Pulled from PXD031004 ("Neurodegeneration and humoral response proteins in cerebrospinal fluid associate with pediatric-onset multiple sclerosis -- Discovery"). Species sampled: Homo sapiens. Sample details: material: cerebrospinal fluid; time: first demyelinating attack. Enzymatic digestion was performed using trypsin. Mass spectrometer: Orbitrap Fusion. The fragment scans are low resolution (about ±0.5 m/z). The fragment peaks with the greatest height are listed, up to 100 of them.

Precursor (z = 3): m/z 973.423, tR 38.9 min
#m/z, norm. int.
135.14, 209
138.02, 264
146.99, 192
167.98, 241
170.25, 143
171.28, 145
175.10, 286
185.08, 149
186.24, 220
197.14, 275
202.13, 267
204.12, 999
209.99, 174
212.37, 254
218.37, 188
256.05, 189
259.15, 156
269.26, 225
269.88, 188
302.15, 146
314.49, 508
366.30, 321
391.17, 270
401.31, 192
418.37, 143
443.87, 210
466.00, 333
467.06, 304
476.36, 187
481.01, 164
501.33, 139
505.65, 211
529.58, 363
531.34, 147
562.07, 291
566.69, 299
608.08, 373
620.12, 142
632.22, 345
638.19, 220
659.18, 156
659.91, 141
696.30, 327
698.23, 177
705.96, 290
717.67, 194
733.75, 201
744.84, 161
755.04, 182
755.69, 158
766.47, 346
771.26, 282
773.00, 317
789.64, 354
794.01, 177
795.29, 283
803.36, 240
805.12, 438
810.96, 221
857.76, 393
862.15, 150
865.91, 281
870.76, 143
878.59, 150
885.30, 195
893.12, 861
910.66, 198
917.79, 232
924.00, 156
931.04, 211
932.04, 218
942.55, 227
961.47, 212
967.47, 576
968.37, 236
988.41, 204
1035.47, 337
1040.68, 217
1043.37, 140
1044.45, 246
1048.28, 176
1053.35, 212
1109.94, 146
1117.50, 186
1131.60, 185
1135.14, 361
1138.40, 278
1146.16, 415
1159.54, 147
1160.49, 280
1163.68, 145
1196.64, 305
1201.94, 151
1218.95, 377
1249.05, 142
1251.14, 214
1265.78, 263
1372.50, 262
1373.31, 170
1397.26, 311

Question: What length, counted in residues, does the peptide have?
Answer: Residues: 27.

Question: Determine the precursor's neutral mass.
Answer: 2917.247 Da, where the mass equals 3 times (m/z − 1.00728).

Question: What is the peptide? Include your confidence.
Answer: GGEERVGEEDEEAAEAEAEAEEAERAR 0.99

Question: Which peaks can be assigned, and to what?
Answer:
967.47 parent-H2O(3+)
1146.16 y21(2+)
766.47 y14(2+)
366.30 y6(2+)
175.10 y1
1372.50 b26(2+)
931.04 y17(2+)
988.41 y18(2+)
1117.50 y20(2+)
1131.60 y10
531.34 y4

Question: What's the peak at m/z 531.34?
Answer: m/z 531.34 = y4; the last 4 residues (ERAR), charge 1+.